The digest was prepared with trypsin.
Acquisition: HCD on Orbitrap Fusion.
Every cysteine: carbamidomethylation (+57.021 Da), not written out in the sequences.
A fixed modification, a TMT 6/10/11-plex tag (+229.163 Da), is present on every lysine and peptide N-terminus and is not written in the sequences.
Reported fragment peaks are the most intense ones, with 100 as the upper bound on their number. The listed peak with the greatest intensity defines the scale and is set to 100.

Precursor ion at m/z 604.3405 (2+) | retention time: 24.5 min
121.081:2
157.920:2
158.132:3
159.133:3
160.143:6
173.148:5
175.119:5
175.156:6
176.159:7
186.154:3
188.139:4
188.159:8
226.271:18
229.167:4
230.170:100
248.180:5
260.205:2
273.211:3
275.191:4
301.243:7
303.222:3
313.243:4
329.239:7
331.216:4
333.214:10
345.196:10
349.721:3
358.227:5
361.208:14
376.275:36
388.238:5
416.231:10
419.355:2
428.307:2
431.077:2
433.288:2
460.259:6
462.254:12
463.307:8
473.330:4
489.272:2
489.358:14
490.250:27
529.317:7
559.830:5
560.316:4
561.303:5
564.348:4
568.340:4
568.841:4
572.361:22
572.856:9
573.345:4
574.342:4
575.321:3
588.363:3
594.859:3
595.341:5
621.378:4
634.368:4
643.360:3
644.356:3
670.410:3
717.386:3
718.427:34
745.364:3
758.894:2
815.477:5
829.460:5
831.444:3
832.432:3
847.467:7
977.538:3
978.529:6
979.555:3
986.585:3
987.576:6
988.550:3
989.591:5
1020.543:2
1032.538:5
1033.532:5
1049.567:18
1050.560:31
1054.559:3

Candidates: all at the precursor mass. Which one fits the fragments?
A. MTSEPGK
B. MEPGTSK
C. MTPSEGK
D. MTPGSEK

Pick B, MEPGTSK.

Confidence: 0.99
Fragment assignments: 230.17 [whole tag] | 376.28 [y1] | 718.43 [y5] | 490.25 [b2] | 361.21 [b1] | 462.25 [a2] | 333.21 [a1] | 463.31 [y2] | 847.47 [y6] | 829.46 [y6-H2O] | 595.34 [p-H2O^2] | 621.38 [y4] | 564.35 [y3] | 745.36 [b5]